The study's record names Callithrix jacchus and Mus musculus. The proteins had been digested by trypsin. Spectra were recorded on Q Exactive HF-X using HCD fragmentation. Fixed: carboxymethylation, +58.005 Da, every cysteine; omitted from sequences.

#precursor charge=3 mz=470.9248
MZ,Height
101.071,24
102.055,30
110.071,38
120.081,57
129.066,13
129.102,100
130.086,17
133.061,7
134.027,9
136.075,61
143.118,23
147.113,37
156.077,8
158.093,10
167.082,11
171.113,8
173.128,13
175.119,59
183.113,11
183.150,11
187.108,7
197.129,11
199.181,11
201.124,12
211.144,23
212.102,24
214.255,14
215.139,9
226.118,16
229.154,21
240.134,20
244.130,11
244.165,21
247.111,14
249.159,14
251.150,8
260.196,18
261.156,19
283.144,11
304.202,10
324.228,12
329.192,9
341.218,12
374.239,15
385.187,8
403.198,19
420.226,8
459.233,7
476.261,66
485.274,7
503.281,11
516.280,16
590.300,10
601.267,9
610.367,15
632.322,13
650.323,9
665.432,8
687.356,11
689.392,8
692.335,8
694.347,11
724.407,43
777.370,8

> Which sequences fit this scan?
ATRPIANPNPGFR
ID confidence: very high

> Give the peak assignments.
- immonium F, 120.081
- y1-NH3, 158.093
- y1, 175.119
- b3, 329.192
- y4-NH3, 459.233
- y4, 476.261
- y5, 590.300
- b6, 610.367
- y6, 687.356
- b7, 724.407

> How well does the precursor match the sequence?
We calculate m/z 470.9249, so the error is -0.1 ppm.